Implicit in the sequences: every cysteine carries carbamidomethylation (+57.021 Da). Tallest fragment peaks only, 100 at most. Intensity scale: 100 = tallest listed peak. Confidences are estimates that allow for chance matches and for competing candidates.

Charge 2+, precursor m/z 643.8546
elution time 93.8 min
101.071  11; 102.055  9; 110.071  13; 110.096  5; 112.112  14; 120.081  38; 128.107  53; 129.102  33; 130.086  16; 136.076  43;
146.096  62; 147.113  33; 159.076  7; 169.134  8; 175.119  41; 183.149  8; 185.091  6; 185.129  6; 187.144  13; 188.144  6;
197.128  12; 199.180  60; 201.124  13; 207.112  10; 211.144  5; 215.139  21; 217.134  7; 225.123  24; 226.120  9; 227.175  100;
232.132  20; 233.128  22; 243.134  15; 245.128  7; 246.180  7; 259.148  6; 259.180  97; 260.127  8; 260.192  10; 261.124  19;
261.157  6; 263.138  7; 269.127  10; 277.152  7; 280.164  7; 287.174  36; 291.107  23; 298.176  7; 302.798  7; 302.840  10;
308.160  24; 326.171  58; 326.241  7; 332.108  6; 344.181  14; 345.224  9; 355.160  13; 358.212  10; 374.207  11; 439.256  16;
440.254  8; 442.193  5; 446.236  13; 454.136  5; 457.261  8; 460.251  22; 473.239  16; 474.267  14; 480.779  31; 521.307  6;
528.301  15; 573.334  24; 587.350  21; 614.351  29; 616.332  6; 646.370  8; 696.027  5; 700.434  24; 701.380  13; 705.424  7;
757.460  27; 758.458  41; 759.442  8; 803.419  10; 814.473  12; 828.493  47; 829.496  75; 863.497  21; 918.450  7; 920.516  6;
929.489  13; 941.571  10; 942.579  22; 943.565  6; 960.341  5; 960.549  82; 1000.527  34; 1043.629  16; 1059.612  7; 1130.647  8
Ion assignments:
y1: 147.113
y2: 260.192
y5: 614.351
y6: 701.380
y7: 814.473
y8: 929.489
y9: 1000.527
b2: 287.174
b3: 358.212
b4: 473.239
y1-18: 129.102
y1-17: 130.086
a1: 112.112
a2: 259.180
Q immonium: 101.071
E immonium: 102.055
F immonium: 120.081
Likeliest peptide: [Delta:H(2)C(2)]-IFADLSPQEIK (medium)
Measured neutral mass: 1285.695 Da

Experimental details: Species of origin: Mus musculus. Experimental condition: strain: C57BL/6; material: jejunum enterocytes. The protein sample was treated with trypsin for digestion. The spectra were recorded with HCD fragmentation.